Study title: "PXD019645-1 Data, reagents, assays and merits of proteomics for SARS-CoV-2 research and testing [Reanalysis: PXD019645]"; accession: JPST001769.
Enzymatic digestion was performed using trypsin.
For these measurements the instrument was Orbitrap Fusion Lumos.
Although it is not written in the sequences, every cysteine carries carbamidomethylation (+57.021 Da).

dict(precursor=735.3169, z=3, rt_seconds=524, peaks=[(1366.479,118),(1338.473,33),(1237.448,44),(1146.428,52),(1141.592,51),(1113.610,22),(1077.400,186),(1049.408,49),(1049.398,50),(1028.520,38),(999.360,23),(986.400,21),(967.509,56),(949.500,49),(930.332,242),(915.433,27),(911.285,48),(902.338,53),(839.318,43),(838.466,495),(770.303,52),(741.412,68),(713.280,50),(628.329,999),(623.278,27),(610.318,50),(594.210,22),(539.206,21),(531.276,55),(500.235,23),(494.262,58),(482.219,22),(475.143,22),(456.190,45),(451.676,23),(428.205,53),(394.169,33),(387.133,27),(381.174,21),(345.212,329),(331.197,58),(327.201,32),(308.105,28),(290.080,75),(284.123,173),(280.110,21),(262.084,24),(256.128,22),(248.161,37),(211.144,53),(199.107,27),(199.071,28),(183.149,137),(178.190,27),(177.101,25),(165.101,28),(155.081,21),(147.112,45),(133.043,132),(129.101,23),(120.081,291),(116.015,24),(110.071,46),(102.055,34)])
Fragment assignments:
- y1, 147.112
- y2, 248.161
- y3, 345.212
- y5, 531.276
- y6, 628.329
- y7, 741.412
- y8, 838.466
- y9, 967.509
- b6, 713.280
- b7, 770.303
- b8, 930.332
- b9, 1077.400
- b9(2+), 539.206
- b11, 1366.479
- y1-H2O, 129.101
- y3-H2O, 327.201
- y6-H2O, 610.318
- y9-H2O, 949.500
- a2, 177.101
- a8, 902.338
- a9, 1049.408
- a11, 1338.473
- int(PG), 155.081
- int(PL-CO), 183.149
- int(PT), 199.107
- int(PL), 211.144
- int(CE-CO), 262.084
- int(CF-CO), 280.110
- int(PGE), 284.123
- int(CE), 290.080
- int(CF), 308.105
- int(PGEP), 381.174
- int(CEP), 387.133
- int(PCGC), 475.143
- int(PLPGE), 494.262
- Imm-E, 102.055
- Imm-H, 110.071
- Imm-F, 120.081
- Imm-C(cam), 133.043
Possible peptides:
- GFNHPCGCFCEPLPGEPTK (0.99)
Molecular formula: C95H138N26O29S3
Monoisotopic mass: 2202.9285 Da
Observed mass: 2202.929 Da
Residues the ladder does not order: G1-C6, G15-E16